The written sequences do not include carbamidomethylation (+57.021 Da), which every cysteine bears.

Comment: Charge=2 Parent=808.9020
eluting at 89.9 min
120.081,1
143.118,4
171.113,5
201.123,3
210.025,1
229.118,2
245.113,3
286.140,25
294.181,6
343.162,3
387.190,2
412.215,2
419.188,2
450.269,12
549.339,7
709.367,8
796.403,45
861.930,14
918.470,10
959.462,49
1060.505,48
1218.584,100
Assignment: GIDLGTTYSCVGVFK
Chance of being right: 0.99
Molecular formula: C72H113N17O23S
Share of listed intensity explained: 89%
Bonds covered: 10 of 14
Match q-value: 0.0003
Protein: Endoplasmic reticulum chaperone BiP (HSPA5, P11021)
Organism: Homo sapiens
Precursor neutral mass: 1615.789 Da
Specificity: one end was not made by the enzyme
Order not fixed by the main ion series: G1-I2, G5-T6, G12-V13, F14-K15
Ions assigned:
mz,ion
120.081,imm. F
143.118,a2
171.113,b2
201.123,int(ID-CO)
229.118,int(ID)
286.140,b3
294.181,y2
450.269,y4
549.339,y5
709.367,y6
796.403,y7
959.462,y8
1060.505,y9
1218.584,y11

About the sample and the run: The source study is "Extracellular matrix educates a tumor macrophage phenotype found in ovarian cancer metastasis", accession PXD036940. The sample material stems from Homo sapiens. Sample details: clinical group: ovarian cancer metastasis; extract: ECM enrichment, urea solubilization, trypsin digest. The protease here was trypsin. These spectra were measured on Q Exactive.